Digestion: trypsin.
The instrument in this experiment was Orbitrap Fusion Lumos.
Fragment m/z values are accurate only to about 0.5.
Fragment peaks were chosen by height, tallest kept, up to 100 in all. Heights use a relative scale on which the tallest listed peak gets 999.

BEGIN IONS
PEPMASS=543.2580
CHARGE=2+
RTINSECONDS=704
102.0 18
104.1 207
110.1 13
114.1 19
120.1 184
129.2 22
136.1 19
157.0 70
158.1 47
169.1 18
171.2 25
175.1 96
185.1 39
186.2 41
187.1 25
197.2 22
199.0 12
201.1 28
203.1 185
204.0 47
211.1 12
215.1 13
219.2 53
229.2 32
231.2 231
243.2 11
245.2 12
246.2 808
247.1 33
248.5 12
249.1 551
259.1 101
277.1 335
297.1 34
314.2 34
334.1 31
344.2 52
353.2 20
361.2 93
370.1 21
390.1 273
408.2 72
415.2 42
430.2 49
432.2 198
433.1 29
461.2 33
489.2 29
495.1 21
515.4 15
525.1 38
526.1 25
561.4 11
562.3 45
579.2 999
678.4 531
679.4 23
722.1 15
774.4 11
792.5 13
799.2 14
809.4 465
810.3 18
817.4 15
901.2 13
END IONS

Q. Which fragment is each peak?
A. y1 (175.1), y2 (246.2), y3 (361.2), y4 (432.2), y5 (579.2), y6 (678.4), y7 (809.4), b2 (277.1), b3 (408.2), y1-18 (157.0), y3-17 (344.2), y4-17 (415.2), y5-17 (562.3), b2-18 (259.1), b3-18 (390.1), b4-18 (489.2), a2 (249.1), immonium M (104.1), immonium F (120.1), y4 M+1 (433.1), y6 M+1 (679.4), y7 M+1 (810.3)

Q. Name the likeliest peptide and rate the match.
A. EFMVFADAR
Probability correct: 99%

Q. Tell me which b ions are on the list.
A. b2 and b3.

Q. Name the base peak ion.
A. mz=579.2; ion=y5; description=the last 5 residues (FADAR), charge 1+

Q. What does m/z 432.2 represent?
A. Ion y4 is the peak at m/z 432.2: the last 4 residues (ADAR), charge 1+.

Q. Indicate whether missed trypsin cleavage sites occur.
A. No missed cleavages.